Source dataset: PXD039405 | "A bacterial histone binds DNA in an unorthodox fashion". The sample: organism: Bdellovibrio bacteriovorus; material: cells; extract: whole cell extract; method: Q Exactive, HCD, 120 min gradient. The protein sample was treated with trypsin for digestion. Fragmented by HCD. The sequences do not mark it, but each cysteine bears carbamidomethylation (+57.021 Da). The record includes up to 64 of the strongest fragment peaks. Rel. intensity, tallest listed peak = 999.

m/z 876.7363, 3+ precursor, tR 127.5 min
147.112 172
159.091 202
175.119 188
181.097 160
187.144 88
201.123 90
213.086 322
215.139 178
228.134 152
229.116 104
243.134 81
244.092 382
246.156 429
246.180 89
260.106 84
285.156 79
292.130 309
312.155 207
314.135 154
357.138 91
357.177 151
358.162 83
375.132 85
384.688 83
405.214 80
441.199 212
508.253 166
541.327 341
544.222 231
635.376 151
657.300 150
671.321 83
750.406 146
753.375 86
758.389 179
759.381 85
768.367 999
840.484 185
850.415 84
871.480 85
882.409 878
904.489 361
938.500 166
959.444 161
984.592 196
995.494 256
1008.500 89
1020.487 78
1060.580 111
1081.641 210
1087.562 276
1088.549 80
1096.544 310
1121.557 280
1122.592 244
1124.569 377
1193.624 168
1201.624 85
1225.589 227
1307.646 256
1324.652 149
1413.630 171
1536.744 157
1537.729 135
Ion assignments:
- y1, 175.119
- y2, 246.156
- y3(2+), 181.097
- y4, 508.253
- y5, 671.321
- y6, 768.367
- y6(2+), 384.688
- y7, 882.409
- y8, 995.494
- y9, 1096.544
- y10, 1225.589
- y11, 1324.652
- y13, 1536.744
- b4, 544.222
- b5, 657.300
- y11-NH3, 1307.646
- int PDV, 312.155
- int TPD, 314.135
- int NEI, 357.177
- int PDVE, 441.199
- Imm-W, 159.091
Best match: WNNEIGYNTPDVETINPYFDAR [99%]
Mods: none; Monoisotopic mass: 2627.1928 Da; Precursor error: -2.2 ppm; Cleavages seen: 14 of 21; Species: Bdellovibrio bacteriovorus